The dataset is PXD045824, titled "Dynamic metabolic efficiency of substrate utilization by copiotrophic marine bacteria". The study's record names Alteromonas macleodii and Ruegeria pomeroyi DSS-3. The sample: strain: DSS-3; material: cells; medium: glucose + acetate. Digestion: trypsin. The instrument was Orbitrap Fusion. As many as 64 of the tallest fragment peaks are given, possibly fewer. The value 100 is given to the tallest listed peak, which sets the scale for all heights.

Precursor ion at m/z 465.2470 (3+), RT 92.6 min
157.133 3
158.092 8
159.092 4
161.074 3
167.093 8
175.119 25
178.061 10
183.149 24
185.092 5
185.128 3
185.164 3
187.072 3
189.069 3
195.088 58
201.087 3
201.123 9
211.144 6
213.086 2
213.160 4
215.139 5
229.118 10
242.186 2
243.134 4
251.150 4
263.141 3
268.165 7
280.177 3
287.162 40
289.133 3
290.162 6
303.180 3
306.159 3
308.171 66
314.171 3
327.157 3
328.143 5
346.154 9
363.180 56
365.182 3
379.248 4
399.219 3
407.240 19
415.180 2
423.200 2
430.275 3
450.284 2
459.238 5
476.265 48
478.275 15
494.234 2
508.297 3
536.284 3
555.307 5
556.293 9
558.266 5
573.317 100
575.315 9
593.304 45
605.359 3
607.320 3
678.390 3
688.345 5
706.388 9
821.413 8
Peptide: GHLVADLDPLGMR
Chance of being right: 99%
Other contenders: none found
Molecular formula: C60H100N18O18S | Mass error: +0.6 ppm | Explained intensity: 87% | Backbone bonds with an ion: 11 of 12 | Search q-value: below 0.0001 | Species: Ruegeria pomeroyi | Observed mass: 1392.719 Da | Stretches of unproven order: G1-H2
Labelled peaks: 158.092 y1-NH3+ | 161.074 internal GM-CO | 167.093 a2+ | 175.119 y1+ | 183.149 internal PL-CO | 185.092 internal DP-CO | 185.164 internal LV-CO | 187.072 internal AD | 189.069 internal GM | 195.088 b2+ | 201.123 internal DL-CO | 211.144 internal PL | 213.086 internal DP | 213.160 internal LV | 229.118 internal DL | 251.150 internal HL | 268.165 internal PLG | 280.177 a3+ | 287.162 y5++ | 289.133 y2-NH3+ | 290.162 b3-H2O+ | 306.159 y2+ | 308.171 b3+ | 346.154 y3-NH3+ | 363.180 y3+ | 407.240 b4+ | 415.180 internal ADLD | 450.284 a5+ | 459.238 precursor-H2O+++ | 476.265 y4+ | 478.275 b5+ | 556.293 y5-NH3+ | 573.317 y5+ | 593.304 b6+ | 678.390 a7+ | 688.345 y6+ | 706.388 b7+ | 821.413 b8+